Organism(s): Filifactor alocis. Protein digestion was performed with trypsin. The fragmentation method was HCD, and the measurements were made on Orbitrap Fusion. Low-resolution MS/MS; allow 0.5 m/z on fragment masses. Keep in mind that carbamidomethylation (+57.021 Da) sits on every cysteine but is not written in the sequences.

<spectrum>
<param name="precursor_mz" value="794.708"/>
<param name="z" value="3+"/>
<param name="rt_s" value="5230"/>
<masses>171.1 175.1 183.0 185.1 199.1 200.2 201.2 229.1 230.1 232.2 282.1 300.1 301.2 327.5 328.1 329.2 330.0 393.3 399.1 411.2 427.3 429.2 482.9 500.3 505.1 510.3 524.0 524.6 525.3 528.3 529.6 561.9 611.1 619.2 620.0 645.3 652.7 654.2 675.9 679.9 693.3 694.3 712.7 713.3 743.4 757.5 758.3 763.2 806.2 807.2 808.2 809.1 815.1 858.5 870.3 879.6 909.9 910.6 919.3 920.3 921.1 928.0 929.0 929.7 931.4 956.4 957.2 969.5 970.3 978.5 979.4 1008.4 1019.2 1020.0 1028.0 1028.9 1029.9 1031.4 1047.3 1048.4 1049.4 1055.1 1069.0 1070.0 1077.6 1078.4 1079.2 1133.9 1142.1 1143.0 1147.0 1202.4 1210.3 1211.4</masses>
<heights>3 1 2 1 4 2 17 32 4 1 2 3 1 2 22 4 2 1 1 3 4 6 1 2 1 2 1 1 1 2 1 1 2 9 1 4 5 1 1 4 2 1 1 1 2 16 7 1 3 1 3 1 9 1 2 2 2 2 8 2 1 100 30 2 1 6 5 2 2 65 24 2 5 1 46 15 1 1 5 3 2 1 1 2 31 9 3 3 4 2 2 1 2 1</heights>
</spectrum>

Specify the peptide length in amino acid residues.
21 residues in total.

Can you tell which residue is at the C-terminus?
Arginine [R].

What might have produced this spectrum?
- VEVVTPEDYMGDVMGDLNSRR, secure

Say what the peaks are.
201.2 a2 | 229.1 b2 | 300.1 a3 | 328.1 b3 | 427.3 b4 | 500.3 a5 | 619.2 y16+++ | 645.3 y5 | 652.7 y17+++ | 757.5 y13++ | 815.1 y14++ | 928.0 y16++ | 969.5 y17-H2O++ | 978.5 y17++ | 1028.0 y18++ | 1047.3 y9 | 1048.4 y9 iso1 | 1077.6 y19++ | 1142.1 y20++